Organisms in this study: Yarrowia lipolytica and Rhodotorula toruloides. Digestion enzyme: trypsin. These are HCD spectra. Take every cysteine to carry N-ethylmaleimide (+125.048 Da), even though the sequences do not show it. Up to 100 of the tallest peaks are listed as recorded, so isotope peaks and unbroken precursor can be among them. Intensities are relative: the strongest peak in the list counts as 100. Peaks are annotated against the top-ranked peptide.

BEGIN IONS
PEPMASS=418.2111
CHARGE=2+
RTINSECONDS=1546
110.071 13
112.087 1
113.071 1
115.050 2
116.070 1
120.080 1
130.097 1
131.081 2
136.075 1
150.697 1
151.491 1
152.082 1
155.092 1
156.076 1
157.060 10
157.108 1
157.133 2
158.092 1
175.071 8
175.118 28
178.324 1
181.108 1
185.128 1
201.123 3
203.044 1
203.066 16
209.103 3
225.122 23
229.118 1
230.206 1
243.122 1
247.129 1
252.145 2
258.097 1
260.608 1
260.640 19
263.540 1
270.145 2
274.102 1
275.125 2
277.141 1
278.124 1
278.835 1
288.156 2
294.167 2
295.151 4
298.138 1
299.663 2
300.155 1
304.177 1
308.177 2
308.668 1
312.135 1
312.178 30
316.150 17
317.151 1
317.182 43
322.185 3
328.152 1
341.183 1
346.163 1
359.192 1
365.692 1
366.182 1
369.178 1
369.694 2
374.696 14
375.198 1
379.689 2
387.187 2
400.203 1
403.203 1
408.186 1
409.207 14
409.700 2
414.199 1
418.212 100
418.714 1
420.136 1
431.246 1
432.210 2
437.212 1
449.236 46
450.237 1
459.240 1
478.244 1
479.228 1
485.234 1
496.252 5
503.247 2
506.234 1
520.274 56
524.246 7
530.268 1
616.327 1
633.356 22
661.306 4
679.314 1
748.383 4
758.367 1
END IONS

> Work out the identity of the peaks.
| m/z | ion |
|---|---|
| 418.212 | prec 2+ |
| 520.274 | y4 |
| 449.236 | y3 |
| 317.182 | y5 2+ |
| 312.178 | y2 |
| 175.118 | y1 |
| 633.356 | y5 |
| 260.640 | y4 2+ |
| 316.150 | b3 |
| 203.066 | b2 |
| 409.207 | prec-H2O 2+ |
| 374.696 | y6 2+ |
| 110.071 | immonium H |
| 175.071 | a2 |
| 524.246 | b5 |
| 496.252 | a5 |
| 295.151 | y2-NH3 |
| 748.383 | y6 |
| 661.306 | b6 |
| 201.123 | int. DL-CO |
| 209.103 | int. AH |
| 322.185 | int. LAH |
| 503.247 | y4-NH3 |
| 387.187 | b4 |
| 157.133 | int. LA-CO |
| 294.167 | y2-H2O |
| 432.210 | y3-NH3 |
| 275.125 | int. HH |
| 288.156 | a3 |
| 409.700 | prec-NH3 2+ |
| 185.128 | int. LA |
| 616.327 | y5-NH3 |
| 158.092 | y1-NH3 |
| 366.182 | y6-NH3 2+ |
| 229.118 | int. DL |
| 418.714 | prec 2+ M+1 |
| 112.087 | immonium R-NH3 |
| 506.234 | b5-H2O |
| 317.151 | b3 M+1 |
| 346.163 | int. AHH |
| 298.138 | b3-H2O |
| 157.108 | y1-H2O |
| 450.237 | y3 M+1 |
| 181.108 | int. AH-CO |
| 300.155 | int. DLA |
| 308.668 | y5-NH3 2+ |
| 247.129 | int. HH-CO |
| 365.692 | y6-H2O 2+ |
| 437.212 | int. DLAH |
| 359.192 | a4 |
| 369.178 | b4-H2O |
| 375.198 | y6 2+ M+1 |

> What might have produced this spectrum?
SDLAHHR - 0.99

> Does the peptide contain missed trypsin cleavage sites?
The peptide contains none.

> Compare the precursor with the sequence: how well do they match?
theoretical_mz=418.2121; error=-2.4 ppm.

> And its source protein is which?
Septin AspB (Rt10032_c07g3368, A0A511KG46, Rhodotorula toruloides), residues 211 to 217 (not unique: other genes encoding it, 2).

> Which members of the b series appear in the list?
b2, b3, b4, b5 and b6.